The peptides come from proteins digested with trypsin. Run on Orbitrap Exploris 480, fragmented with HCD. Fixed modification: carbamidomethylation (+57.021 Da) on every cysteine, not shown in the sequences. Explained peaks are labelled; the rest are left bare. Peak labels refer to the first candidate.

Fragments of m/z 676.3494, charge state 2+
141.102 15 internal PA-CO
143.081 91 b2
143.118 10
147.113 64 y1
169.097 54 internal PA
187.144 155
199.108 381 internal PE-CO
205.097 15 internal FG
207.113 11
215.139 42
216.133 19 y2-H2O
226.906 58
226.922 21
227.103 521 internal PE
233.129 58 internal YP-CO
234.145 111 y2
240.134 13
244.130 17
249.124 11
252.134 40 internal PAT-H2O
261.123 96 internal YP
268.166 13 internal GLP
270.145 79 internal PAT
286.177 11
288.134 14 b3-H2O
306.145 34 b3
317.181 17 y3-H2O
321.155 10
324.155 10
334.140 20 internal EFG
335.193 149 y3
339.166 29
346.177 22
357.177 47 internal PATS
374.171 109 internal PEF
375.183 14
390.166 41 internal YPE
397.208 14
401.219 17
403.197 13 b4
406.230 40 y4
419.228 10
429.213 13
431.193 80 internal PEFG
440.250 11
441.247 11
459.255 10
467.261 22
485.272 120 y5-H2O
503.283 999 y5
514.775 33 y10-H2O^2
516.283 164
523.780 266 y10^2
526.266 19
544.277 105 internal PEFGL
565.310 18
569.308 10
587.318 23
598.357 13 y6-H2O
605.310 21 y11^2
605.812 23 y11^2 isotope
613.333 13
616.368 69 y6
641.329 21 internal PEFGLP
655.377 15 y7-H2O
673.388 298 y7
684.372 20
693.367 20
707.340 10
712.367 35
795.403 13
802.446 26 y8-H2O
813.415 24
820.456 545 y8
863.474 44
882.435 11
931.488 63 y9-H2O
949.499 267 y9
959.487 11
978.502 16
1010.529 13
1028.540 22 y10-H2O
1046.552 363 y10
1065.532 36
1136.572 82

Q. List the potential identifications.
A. AAYPEFGLPATSK - 99%

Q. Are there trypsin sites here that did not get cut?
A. No site was missed.

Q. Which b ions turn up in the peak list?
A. b2, b3 and b4.

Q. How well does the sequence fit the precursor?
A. Calculated m/z: 676.3483; error: +1.7 ppm.

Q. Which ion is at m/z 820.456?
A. Ion: y8. m/z: 820.456. Corresponds to the last 8 residues (FGLPATSK), charge 1+.